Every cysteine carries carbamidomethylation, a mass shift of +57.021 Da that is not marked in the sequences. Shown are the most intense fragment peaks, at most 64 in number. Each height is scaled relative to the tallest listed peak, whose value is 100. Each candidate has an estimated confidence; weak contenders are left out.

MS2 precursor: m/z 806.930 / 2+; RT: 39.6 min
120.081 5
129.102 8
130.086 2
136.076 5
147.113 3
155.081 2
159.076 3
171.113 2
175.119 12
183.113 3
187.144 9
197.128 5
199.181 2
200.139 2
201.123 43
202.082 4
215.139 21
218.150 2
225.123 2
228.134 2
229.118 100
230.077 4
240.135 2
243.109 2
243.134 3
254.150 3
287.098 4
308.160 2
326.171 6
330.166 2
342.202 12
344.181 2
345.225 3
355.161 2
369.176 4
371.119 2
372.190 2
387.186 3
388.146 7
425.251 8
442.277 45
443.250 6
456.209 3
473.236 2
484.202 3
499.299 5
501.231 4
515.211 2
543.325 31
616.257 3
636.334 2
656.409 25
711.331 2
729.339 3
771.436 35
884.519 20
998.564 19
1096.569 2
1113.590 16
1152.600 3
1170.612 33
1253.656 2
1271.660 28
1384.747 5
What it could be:
  VEITGN(+0.98)NIDITPGIR (prob. 98%)
Mods: deamidation on N6 | Elemental formula: C69H117N19O25 | Calculated monoisotopic mass: 1611.8468 Da | Backbone bonds with an ion: 12 of 14 | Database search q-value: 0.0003 | Species: Aliivibrio salmonicida | Residues whose order the peaks leave open: V1-E2, G13-I14
Peak assignments:
229.118 → b2
442.277 → y4
201.123 → a2
771.436 → y7
1170.612 → y11
543.325 → y5
1271.660 → y12
656.409 → y6
215.139 → internal-IT
884.519 → y8
998.564 → y9
1113.590 → y10
175.119 → y1
342.202 → b3
187.144 → internal-IT-CO
425.251 → y4-NH3
388.146 → internal-TGN(+0.98)N
443.250 → b4
326.171 → internal-EIT-H2O
1384.747 → y13
197.128 → internal-IT-H2O
202.082 → internal-N(+0.98)N-CO
287.098 → internal-GN(+0.98)N
230.077 → internal-N(+0.98)N
387.186 → internal-ITGN(+0.98)
159.076 → internal-TG
243.134 → internal-EI
729.339 → b7
1152.600 → y11-H2O
345.225 → y3
1253.656 → y12-H2O
344.181 → internal-EIT
330.166 → internal-DIT
225.123 → internal-EI-H2O
200.139 → internal-NI-CO
228.134 → internal-NI
155.081 → internal-PG
711.331 → b7-H2O
1096.569 → y10-NH3
636.334 → y12(2+)
171.113 → internal-GI

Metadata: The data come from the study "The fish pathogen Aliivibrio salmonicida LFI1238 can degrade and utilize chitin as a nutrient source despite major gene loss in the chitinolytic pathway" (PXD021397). Taxonomy: Aliivibrio salmonicida LFI1238. Conditions of this sample: strain: LFI1238; medium: minimal medium with 1% beta-chitin as sole carbon source; time: mid-exponential phase. The digest was prepared with trypsin. Spectra were recorded on Q Exactive using HCD fragmentation.